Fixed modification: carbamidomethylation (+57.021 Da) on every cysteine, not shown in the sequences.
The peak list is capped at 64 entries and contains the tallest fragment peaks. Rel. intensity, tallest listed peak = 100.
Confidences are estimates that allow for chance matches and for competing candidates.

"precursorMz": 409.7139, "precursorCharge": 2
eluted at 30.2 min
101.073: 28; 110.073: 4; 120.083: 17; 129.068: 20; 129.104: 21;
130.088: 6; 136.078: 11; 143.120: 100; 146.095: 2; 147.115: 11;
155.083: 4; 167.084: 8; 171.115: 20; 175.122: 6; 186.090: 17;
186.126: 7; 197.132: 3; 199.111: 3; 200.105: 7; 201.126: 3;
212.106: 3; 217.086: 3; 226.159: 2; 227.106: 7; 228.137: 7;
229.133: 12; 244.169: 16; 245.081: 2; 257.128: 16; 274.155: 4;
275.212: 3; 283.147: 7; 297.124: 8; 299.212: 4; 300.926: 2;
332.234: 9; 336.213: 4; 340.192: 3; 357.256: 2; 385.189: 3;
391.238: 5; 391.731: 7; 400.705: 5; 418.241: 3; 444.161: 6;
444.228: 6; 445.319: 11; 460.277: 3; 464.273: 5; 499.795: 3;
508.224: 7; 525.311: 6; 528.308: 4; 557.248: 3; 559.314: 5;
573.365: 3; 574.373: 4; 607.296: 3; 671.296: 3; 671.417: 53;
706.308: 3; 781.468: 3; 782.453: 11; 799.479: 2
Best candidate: QMSDIPK
How sure: high
Mods: none
Theoretical neutral mass: 817.4004 Da
Precursor mass error: +15.7 ppm
Backbone bonds with an ion: 4 of 6
Source protein: Metal ABC transporter substrate-binding protein (BTBSAS_40079, A0A1D2LM45)
Residues: 198-204
Protein's organism: Brochothrix thermosphacta
Precursor neutral mass: 817.413 Da
Explained peaks:
a1+ 101.073
y1-NH3+ 130.088
y1+ 147.115
y2+ 244.169
y3+ 357.256
precursor-H2O++ 400.705
b4-H2O+ 444.161
b5-H2O+ 557.248
y5+ 559.314

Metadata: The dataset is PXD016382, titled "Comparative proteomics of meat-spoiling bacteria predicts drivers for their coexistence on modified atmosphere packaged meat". Sample details: material: bacterial cells; medium: meat simulation medium; time: exponential growth phase. The protease used was trypsin. How were the spectra acquired? On Q Exactive HF-X, using HCD.